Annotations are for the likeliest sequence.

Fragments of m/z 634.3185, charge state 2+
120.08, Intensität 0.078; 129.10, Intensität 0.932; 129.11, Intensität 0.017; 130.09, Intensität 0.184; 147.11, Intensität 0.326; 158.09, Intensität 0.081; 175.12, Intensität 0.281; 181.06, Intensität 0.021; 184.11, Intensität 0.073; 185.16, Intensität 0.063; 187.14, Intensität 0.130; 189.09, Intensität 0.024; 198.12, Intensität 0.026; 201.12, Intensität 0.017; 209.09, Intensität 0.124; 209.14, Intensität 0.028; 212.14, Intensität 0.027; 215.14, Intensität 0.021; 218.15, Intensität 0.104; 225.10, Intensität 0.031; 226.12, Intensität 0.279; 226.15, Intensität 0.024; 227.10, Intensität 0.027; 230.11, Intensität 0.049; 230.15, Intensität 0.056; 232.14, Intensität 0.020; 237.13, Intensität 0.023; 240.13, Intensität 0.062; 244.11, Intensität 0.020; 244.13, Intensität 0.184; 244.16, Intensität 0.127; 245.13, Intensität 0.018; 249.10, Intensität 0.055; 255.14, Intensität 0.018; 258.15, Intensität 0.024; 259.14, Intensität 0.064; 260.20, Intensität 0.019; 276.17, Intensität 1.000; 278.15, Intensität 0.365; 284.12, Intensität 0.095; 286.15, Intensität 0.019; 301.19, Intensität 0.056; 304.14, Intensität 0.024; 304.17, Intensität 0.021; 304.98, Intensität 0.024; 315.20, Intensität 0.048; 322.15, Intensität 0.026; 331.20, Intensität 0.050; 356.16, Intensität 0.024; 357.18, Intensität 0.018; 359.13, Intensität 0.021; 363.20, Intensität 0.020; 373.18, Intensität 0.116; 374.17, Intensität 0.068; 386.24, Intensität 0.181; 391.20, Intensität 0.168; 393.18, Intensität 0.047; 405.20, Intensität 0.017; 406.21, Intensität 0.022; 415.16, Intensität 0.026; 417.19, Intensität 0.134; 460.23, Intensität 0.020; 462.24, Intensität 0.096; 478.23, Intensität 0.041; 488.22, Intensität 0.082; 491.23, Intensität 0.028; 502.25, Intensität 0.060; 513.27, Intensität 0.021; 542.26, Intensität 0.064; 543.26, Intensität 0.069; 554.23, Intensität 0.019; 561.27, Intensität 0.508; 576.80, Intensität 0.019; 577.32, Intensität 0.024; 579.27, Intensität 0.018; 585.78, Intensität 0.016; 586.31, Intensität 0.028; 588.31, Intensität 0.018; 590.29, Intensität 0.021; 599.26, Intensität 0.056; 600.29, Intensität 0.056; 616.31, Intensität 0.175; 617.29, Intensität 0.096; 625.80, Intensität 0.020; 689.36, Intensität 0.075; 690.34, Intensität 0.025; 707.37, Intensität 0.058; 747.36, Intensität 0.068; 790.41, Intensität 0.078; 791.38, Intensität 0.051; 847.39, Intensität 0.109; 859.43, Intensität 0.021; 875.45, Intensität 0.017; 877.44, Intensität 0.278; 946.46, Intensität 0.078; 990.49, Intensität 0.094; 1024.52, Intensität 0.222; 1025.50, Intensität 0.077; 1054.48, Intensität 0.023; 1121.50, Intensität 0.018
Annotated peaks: immonium F = 120.08, y1-H2O = 129.10, y1-NH3 = 130.09, y1 = 147.11, b2-H2O = 226.12, b2-NH3 = 227.10, b2 = 244.13, y2 = 278.15, int(PAD) = 284.12, a3 = 363.20, b3-H2O = 373.18, b3-NH3 = 374.17, b3 = 391.20, y3 = 393.18, int(PADM) = 415.16, b4 = 478.23, y5-H2O = 543.26, y5 = 561.27, y10^2 = 576.80, b5 = 579.27, precursor-NH3^2 = 625.80, y6 = 689.36, b6-NH3 = 690.34, b6 = 707.37, y7 = 790.41, y8-H2O = 859.43, b8 = 875.45, y8 = 877.44, b9 = 990.49, y9 = 1024.52
Top candidate: DKFSTKPADMK
Est. probability: 99%
Modifications: none | Calculated monoisotopic mass: 1266.6278 Da | Mass error: -4.2 ppm | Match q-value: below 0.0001 | Source protein: Intraflagellar transport protein 172 homolog (Ift172, Q6VH22) | Order not fixed by the main ion series: P7-A8

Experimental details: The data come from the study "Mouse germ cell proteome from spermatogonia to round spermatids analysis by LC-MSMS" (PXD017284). In terms of species, the sample is from Mus musculus. Experimental condition: material: male germ cells; time: round spermatids; fraction: fraction 1. The digest was prepared with trypsin. The instrument was Q Exactive HF, and the fragmentation method was HCD.